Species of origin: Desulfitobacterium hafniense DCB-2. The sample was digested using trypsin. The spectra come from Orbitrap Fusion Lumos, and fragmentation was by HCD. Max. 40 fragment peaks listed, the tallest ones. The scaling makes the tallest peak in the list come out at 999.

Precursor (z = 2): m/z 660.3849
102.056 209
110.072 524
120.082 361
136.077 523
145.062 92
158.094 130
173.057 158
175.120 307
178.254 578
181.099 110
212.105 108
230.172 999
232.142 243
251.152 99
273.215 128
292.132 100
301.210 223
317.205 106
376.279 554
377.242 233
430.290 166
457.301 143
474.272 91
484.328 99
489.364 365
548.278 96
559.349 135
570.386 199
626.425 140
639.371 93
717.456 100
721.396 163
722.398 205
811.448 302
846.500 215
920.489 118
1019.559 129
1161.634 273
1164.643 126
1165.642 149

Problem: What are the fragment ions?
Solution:
imm(E)	102.056
imm(F)	120.082
y(1)-NH3	158.094
y(1)	175.120
tag ion	230.172
y(2)	232.142
a(1)	273.215
b(1)	301.210
b(3)	457.301
y(4)	474.272
b(4)	570.386
b(5)	717.456
b(6)	846.500
y(8)	920.489
y(9)	1019.559

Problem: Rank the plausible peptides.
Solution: [+229.1629]-AVGIFEIEGR
Certainty: 99%